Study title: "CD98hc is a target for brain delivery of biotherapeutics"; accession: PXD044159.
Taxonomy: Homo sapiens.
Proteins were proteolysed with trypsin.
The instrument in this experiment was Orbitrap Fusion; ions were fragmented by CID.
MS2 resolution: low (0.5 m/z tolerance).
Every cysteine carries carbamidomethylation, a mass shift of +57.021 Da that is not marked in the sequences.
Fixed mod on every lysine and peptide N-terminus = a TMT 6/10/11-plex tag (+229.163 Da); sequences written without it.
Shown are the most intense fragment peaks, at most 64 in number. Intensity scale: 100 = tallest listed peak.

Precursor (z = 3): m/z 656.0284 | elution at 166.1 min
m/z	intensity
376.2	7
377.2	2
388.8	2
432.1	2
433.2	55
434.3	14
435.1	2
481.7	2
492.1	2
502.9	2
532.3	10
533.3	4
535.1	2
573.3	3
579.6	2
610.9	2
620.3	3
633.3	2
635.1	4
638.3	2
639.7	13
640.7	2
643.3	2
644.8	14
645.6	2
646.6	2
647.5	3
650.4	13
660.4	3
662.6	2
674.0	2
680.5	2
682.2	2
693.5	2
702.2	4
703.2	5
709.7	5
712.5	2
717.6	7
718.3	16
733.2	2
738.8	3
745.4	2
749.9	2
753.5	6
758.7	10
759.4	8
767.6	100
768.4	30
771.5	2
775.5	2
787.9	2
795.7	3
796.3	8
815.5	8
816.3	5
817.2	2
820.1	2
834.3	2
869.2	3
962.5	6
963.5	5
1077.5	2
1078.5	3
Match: VIMELFDNDQVGK (0.99)
Precursor error: -0.7 ppm | Taxon: Homo sapiens | Precursor neutral mass: 1965.063 Da
Explained peaks:
767.6  b11++
433.2  y2
718.3  b10++
434.3  y2 13C
644.8  b9-H2O++
758.7  b11-H2O++
532.3  y3
815.5  b5
376.2  y1
962.5  b6
816.3  b5 13C
533.3  y3 13C
573.3  b3
660.4  y4
1077.5  b7
502.9  y7++
377.2  y1 13C